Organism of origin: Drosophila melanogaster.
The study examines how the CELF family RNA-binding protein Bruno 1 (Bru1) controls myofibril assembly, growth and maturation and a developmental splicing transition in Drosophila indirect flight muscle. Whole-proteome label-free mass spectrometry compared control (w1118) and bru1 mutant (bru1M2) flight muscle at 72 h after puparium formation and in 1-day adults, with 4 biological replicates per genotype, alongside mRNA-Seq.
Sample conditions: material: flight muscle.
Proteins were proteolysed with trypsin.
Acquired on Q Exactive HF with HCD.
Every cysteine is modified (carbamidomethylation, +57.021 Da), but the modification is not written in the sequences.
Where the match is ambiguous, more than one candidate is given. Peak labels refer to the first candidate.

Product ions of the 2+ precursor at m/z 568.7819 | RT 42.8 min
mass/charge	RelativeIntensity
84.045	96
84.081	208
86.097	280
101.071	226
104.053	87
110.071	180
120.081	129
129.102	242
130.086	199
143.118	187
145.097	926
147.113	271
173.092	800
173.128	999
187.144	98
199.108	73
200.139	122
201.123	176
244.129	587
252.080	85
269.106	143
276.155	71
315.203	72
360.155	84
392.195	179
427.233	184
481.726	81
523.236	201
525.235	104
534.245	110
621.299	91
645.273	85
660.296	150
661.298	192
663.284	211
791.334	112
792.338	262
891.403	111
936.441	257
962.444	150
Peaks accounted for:
147.11 y1 +K
621.30 y5
936.44 y8 +SDI
201.12 b2 +TV
129.10 y1-H2O
130.09 y1-NH3
173.13 a2
84.08 immonium K-NH3
86.10 immonium L/I
Candidates:
1. TVSDISNSWK (0.90)
Elemental formula: C49H77N13O18 | Explained intensity: 31% | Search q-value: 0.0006 | Order not shown by the fragments: T1-V2, S3-I5, S6-W9